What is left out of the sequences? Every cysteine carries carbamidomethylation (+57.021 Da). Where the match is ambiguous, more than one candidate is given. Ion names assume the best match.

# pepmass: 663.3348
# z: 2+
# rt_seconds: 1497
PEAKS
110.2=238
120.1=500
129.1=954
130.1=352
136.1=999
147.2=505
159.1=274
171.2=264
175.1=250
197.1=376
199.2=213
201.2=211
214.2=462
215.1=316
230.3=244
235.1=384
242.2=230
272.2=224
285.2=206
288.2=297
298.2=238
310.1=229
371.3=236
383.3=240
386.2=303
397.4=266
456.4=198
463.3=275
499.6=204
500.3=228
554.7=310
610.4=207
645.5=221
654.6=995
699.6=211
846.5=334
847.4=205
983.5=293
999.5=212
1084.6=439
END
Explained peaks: Imm-H at 110.2, Imm-F at 120.1, y1-18 at 129.1, Imm-Y at 136.1, y1 at 147.2, a2 at 214.2, b2 at 242.2, y2 at 310.1, b4-17 at 463.3, b5-17 at 610.4, precursor-18(2+) at 654.6, y5 at 699.6, y6 at 846.5, y6 isotope at 847.4, y7 at 983.5, b8-17 at 999.5, y8 at 1084.6
Best candidate: QITHFFQNYK
Estimated confidence: confident, 99%
Calculated monoisotopic mass: 1324.6564 Da
Mass error: -1.0 ppm
Explained intensity: 55%
Bond coverage: 6 of 9
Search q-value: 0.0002
From protein: Inorganic pyrophosphatase (ppa, P57190)
Residues: 134-143
Neutral mass: 1324.655 Da

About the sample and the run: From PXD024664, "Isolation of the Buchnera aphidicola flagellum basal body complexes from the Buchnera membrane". Sample: Buchnera aphidicola str. APS (Acyrthosiphon pisum). Experimental condition: strain: APS (symbiont of Acyrthosiphon pisum); material: Buchnera cells isolated from pea aphids; host: Acyrthosiphon pisum line LSR1, 4th instar. Digestion protease: trypsin. Note that the instrument was Orbitrap Fusion. MS2 resolution: low (0.5 m/z tolerance).